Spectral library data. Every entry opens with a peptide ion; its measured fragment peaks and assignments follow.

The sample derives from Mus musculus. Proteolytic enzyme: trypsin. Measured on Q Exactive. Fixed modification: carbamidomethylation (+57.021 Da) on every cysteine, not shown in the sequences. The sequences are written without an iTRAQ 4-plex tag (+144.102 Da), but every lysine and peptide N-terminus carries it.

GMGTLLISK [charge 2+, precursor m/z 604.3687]
102.055  11%; 110.071  40%; 120.081  29%
129.055  9%; 136.076  32%; 144.106  11%
145.108  55% <cleaved tag>; 158.092  11%; 159.092  19%
163.118  7%; 175.119  44%; 183.149  10%
188.150  7%; 202.129  15% <b1>; 207.138  17%
216.146  13%; 228.183  8%; 230.198  8%
244.177  7%; 258.193  15%; 278.175  12%
291.215  100% <y1>; 305.176  8% <a2>; 318.170  17%
329.231  9%; 350.223  8%; 375.217  11%
378.247  55% <y2>; 390.191  11% <b3>; 404.299  10%
406.242  12%; 421.261  9%; 422.251  10%
443.219  7%; 447.215  9%; 450.246  24%
473.229  29% <b4-18>; 489.308  10%; 491.241  22% <b4>
491.331  31% <y3>; 500.294  21%; 505.256  14%
507.288  8%; 517.271  7%; 560.298  7%
563.332  14%; 572.262  10%; 576.331  8%
586.319  14% <b5-18>; 587.261  7%; 595.366  7% <parent-18^2+>
613.379  12%; 614.382  16%; 631.397  9%
687.288  16%; 692.373  11%; 717.409  20% <b6>
717.499  8% <y5>; 718.424  10%; 875.570  9% <y7>
878.437  10%; 991.520  7%; 1062.547  13%
1063.644  24%
Confidence: 99%